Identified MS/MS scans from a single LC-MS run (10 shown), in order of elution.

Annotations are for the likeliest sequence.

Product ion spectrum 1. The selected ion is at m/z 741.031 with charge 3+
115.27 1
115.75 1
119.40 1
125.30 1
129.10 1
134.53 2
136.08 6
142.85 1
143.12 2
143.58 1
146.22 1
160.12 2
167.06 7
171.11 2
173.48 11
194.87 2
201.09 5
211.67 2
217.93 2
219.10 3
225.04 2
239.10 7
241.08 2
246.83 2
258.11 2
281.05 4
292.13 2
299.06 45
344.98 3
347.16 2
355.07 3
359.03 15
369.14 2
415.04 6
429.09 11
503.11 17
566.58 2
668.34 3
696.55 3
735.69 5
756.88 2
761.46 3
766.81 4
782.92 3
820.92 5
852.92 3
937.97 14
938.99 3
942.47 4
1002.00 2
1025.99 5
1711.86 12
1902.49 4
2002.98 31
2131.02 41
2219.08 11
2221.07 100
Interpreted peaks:
y2	219.10
y3	347.16
y19^2	1025.99
b2	171.11
b15^2	756.88
b16^2	820.92
b17	1711.86
b18^2	937.97
b19	2002.98
b19^2	1002.00
y2-H2O	201.09
a2	143.12
prec	2221.07
imm(Y)	136.08
Suggested sequence: VAAGDDKKGIVDQSQQAYQEA
Confidence: fairly high, 90%
Not ruled out: none in contention
Theoretical neutral mass: 2220.0659 Da
Protein: 14-3-3 protein zeta/delta (YWHAZ, P63104)
Precursor neutral mass: 2220.071 Da
Stretches of unproven order: V1-A2, A3-Q15, E20-A21

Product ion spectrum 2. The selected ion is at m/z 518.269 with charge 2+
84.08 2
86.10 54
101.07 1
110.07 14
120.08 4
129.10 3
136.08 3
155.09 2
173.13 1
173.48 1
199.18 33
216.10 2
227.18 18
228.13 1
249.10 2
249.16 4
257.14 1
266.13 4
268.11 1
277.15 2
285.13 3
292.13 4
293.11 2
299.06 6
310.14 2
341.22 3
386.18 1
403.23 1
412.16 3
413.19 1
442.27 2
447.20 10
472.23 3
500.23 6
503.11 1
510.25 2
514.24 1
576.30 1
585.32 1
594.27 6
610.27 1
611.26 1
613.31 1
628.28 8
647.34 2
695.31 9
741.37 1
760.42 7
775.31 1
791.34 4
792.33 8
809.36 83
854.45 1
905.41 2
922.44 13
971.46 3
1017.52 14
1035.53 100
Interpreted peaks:
y2	310.14
y3	447.20
y4	594.27
y5	695.31
y6	809.36
y7	922.44
b2	227.18
b3	341.22
b4	442.27
b7	854.45
y2-H2O	292.13
y2-NH3	293.11
y6-H2O	791.34
y6-NH3	792.33
y7-NH3	905.41
a2	199.18
prec	1035.53
internal NT	216.10
internal IN	228.13
internal FH-CO	257.14
internal HQ	266.13
internal FH	285.13
internal TFH	386.18
internal FHQ	413.19
internal NTFH	500.23
internal TFHQ	514.24
imm(L/I)	86.10
imm(Q)	101.07
imm(H)	110.07
imm(F)	120.08
imm(Y)	136.08
Suggested sequence: IINTFHQY
Confidence: high, 99%
Not ruled out: none in contention
Theoretical neutral mass: 1034.5185 Da
Protein: Protein S100-A9 (S100A9, P06702)
Precursor neutral mass: 1034.523 Da
Stretches of unproven order: none

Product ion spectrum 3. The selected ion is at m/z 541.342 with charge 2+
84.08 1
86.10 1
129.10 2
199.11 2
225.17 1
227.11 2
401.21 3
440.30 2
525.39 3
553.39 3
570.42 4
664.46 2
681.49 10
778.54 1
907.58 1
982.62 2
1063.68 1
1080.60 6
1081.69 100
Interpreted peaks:
y4	401.21
b4	440.30
b5	553.39
b6	681.49
b7	778.54
b8	907.58
b6-NH3	664.46
a5	525.39
prec	1081.69
imm(K-NH3)	84.08
imm(L/I)	86.10
Suggested sequence: RIIGLKPEGV
Confidence: high, 99%
Not ruled out: none in contention
Theoretical neutral mass: 1080.6655 Da
Protein: Sodium/potassium-transporting ATPase subunit beta-3 (ATP1B3, P54709)
Precursor neutral mass: 1080.669 Da
Stretches of unproven order: R1-G4, G9-V10

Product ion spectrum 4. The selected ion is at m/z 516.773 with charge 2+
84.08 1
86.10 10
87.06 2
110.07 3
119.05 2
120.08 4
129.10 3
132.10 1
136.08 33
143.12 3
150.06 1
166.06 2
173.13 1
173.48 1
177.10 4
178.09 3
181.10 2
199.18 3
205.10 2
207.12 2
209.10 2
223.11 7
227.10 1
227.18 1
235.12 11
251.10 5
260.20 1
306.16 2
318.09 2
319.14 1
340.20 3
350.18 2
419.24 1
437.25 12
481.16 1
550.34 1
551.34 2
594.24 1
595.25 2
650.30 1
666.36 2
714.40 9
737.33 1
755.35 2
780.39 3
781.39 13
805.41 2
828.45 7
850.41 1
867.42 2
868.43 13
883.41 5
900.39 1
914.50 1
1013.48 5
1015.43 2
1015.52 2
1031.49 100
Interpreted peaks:
y1	132.10
y2	260.20
y6	714.40
y7	828.45
b2	205.10
b3	319.14
a2	177.10
imm(K-NH3)	84.08
imm(L/I)	86.10
imm(N)	87.06
imm(F)	120.08
Suggested sequence: GFNPEVEKL
Confidence: fairly high, 90%
Not ruled out: none in contention
Theoretical neutral mass: 1031.5288 Da
Protein: M-phase phosphoprotein 6 (MPHOSPH6, Q99547)
Precursor neutral mass: 1031.531 Da
Stretches of unproven order: G1-F2, P4-E7
Likely interfering peptide: YSDDIPHAL, 2+, precursor 515.75. Ions: b2 251.10, y3 340.20, y4 437.25, b4 481.16, y5 550.34, b5 594.24, y7 780.39, y8 867.42

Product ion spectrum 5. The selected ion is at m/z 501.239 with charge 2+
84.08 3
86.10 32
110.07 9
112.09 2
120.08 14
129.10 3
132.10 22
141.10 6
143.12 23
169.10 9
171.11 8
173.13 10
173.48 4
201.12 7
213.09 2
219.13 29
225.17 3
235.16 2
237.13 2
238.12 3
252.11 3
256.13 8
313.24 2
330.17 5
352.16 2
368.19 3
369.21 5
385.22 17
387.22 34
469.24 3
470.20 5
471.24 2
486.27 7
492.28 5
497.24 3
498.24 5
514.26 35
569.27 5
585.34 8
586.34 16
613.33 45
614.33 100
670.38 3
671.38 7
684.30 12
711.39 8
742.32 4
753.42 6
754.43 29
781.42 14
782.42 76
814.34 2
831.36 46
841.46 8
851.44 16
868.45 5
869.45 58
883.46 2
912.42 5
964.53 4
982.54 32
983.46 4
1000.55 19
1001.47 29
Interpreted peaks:
y4	470.20
y5	569.27
y6	684.30
y7	831.36
b2	171.11
b8	912.42
y7-NH3	814.34
b5-H2O	514.26
a2	143.12
prec	1001.47
internal DVH	352.16
imm(L/I)	86.10
imm(H)	110.07
imm(F)	120.08
Suggested sequence: GLFDVHNEA
Confidence: high, 99%
Not ruled out: none in contention
Theoretical neutral mass: 1000.4614 Da
Protein: Ras-related protein Rab-2B (RAB2B, Q8WUD1)
Precursor neutral mass: 1000.463 Da
Stretches of unproven order: G1-L2, H6-E8

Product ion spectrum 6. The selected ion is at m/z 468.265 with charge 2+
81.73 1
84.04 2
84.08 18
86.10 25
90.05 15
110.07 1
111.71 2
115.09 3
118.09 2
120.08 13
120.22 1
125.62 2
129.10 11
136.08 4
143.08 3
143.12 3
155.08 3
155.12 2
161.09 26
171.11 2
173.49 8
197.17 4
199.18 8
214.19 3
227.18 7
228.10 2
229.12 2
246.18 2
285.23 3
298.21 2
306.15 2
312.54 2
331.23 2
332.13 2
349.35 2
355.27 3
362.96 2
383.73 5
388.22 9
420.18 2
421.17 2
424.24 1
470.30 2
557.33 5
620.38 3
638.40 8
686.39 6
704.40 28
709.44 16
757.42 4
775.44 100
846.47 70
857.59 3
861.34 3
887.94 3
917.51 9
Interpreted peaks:
y1	90.05
y2	161.09
b3	355.27
b4	470.30
b5	557.33
b6	704.40
b7	775.44
b7^2	388.22
b8	846.47
y2-H2O	143.08
b6-H2O	686.39
b7-H2O	757.42
a2	214.19
internal IL-CO	199.18
internal IL	227.18
internal LD	229.12
internal SFA	306.15
internal DSFA	421.17
imm(K-NH3)	84.08
imm(L/I)	86.10
imm(F)	120.08
Suggested sequence: KILDSFAAA
Confidence: high, 99%
Not ruled out: none in contention
Theoretical neutral mass: 934.5124 Da
Protein: Protein SON (SON, P18583)
Precursor neutral mass: 934.515 Da
Stretches of unproven order: K1-L3

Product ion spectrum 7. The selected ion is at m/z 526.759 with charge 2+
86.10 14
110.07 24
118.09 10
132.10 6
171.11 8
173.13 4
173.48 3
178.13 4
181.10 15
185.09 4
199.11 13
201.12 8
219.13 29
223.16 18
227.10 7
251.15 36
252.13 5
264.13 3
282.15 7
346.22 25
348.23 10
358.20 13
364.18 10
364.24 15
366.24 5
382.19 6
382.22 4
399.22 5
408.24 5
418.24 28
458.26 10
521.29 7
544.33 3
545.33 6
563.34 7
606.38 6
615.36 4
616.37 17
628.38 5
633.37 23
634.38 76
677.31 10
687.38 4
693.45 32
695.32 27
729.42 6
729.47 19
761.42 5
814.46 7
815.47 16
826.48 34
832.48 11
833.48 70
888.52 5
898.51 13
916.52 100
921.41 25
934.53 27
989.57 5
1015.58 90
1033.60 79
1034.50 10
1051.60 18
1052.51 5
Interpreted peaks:
y1	132.10
y3	358.20
b2	251.15
b3	382.19
b6	695.32
b8	921.41
b3-H2O	364.18
b6-H2O	677.31
a2	223.16
prec	1052.51
imm(L/I)	86.10
imm(H)	110.07
Suggested sequence: HIMPDTPEI
Confidence: fairly high, 90%
Not ruled out: none in contention
Theoretical neutral mass: 1051.5008 Da
Protein: Nebulin (NEB, P20929)
Precursor neutral mass: 1051.503 Da
Stretches of unproven order: H1-I2, P4-T6, P7-E8

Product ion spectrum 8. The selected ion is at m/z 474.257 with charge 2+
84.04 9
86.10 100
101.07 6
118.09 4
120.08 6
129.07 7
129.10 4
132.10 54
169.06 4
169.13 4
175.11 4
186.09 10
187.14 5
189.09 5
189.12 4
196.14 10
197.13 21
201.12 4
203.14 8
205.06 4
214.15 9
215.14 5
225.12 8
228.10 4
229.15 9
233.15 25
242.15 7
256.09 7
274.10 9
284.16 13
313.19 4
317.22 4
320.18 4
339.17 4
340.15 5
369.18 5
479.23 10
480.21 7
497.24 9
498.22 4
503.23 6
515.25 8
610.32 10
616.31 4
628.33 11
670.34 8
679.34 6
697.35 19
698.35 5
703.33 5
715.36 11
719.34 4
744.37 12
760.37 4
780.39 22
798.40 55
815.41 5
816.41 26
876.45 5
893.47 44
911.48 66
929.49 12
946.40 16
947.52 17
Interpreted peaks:
y1	132.10
y2	233.15
y3	320.18
b2	242.15
b5	515.25
b6	628.33
b7	715.36
b8	816.41
y2-H2O	215.14
b2-NH3	225.12
b3-H2O	339.17
b3-NH3	340.15
b5-H2O	497.24
b5-NH3	498.22
b6-H2O	610.32
b7-H2O	697.35
b8-H2O	798.40
a1	101.07
a2	214.15
internal ST	189.09
internal LS	201.12
internal DGT-H2O	256.09
internal DGT	274.10
imm(Q-NH3)	84.04
imm(L/I)	86.10
Suggested sequence: QIDGTLSTI
Confidence: high, 99%
Not ruled out: none in contention
Theoretical neutral mass: 946.4971 Da
Precursor neutral mass: 946.499 Da
Stretches of unproven order: Q1-I2, D3-T5

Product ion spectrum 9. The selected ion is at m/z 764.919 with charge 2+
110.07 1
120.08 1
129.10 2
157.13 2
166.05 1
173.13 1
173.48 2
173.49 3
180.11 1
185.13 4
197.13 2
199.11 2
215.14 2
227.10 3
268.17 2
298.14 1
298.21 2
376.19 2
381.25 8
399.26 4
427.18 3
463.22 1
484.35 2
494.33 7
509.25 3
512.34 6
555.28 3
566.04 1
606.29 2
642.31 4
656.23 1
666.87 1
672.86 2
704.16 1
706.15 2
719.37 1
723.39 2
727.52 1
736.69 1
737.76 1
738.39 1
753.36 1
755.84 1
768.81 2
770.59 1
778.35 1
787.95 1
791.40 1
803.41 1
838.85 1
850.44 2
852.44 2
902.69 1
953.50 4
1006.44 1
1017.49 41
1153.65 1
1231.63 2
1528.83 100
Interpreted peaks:
y1	166.05
y3	376.19
y4	463.22
y7	791.40
y9	1017.49
y9^2	509.25
y11	1231.63
y12^2	672.86
b2	185.13
b3	298.21
b4	399.26
b5	512.34
b11	1153.65
y2-CH4SO	215.14
y9-CH4SO	953.50
b4-H2O	381.25
b5-H2O	494.33
a2	157.13
a5	484.35
prec	1528.83
internal PEA	298.14
internal PEAE	427.18
internal PEAEK	555.28
internal PEAEKS	642.31
Suggested sequence: ALLTIPEAEKSPLM[Oxidation]
Confidence: high, 99%
Not ruled out: none in contention
Theoretical neutral mass: 1527.8218 Da
Protein: Cullin-associated NEDD8-dissociated protein 1 (CAND1, Q86VP6)
Precursor neutral mass: 1527.823 Da
Stretches of unproven order: A1-L2, P6-E7, A8-K10, P12-L13

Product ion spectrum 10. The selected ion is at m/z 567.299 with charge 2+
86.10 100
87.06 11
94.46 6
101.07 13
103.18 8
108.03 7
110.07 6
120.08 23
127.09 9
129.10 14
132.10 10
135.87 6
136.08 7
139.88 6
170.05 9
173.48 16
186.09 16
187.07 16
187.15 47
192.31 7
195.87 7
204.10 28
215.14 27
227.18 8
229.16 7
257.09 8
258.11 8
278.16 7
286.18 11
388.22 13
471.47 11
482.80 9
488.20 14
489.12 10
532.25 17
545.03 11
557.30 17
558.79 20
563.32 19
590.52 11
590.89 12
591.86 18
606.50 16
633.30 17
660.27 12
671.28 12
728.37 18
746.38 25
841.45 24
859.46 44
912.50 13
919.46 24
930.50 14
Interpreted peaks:
y2	204.10
y4	388.22
y9	919.46
b2	215.14
b3	286.18
b5	532.25
b6	633.30
b7	746.38
b8	859.46
b9	930.50
y2-H2O	186.09
y2-NH3	187.07
y3-NH3	258.11
b7-H2O	728.37
b8-H2O	841.45
a2	187.15
prec-NH3^2	558.79
internal IL	227.18
imm(L/I)	86.10
imm(N)	87.06
Suggested sequence: TLAMDTILANA
Confidence: high, 99%
Not ruled out: none in contention
Theoretical neutral mass: 1132.5798 Da
Precursor neutral mass: 1132.583 Da
Stretches of unproven order: T1-L2, M4-D5, N10-A11

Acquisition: The sample analysed here came from Homo sapiens. Experimental condition: run type: fraction series; strain: SK-N-MC expressing HLA-A*02:01; material: cells; health: Ewing sarcoma; treatment: untreated; extract: HLA class I peptides (bb7.2 immunoprecipitation); fraction: 9. Digestion protocol: none (no protease). Instrument of acquisition: Orbitrap Fusion.